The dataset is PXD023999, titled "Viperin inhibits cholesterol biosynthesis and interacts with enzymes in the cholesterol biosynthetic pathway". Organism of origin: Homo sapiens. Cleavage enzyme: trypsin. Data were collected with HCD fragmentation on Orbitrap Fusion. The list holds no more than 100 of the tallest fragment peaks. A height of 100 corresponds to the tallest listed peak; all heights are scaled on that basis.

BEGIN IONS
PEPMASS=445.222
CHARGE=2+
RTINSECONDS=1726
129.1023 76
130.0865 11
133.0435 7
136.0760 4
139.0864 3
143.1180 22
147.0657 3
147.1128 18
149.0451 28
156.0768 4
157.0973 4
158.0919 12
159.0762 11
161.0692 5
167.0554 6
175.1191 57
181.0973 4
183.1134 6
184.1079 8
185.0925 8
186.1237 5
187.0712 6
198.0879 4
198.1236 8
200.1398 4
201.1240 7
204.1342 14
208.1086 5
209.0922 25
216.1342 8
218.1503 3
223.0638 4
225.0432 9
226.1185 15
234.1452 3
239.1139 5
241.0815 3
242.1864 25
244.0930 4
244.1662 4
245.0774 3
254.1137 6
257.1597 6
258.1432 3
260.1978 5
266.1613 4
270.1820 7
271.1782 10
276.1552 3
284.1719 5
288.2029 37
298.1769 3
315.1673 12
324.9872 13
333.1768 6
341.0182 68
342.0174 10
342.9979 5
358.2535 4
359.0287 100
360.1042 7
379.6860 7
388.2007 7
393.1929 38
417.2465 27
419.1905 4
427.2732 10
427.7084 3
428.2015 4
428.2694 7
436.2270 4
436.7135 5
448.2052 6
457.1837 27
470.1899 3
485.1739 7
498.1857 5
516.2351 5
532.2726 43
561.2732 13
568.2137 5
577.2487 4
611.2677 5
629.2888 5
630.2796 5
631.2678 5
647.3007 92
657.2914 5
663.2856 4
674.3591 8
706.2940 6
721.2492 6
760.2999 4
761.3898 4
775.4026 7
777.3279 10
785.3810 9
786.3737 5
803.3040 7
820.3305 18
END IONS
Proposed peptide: NKDDELR (confidence 0.99)
Intensity explained: 28%; Cleavages seen: 6 of 6; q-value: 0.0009; Precursor neutral mass: 888.429 Da; Stretches of unproven order: none
Marked peaks: 175.1191 = y1, 288.2029 = y2, 417.2465 = y3, 532.2726 = y4, 647.3007 = y5, 775.4026 = y6, 388.2007 = y6++, 158.0919 = y1-NH3, 271.1782 = y2-NH3, 629.2888 = y5-H2O, 630.2796 = y5-NH3, 379.6860 = y6-NH3++, 226.1185 = b2-NH3, 436.7135 = precursor-NH3++, 360.1042 = internal-DDE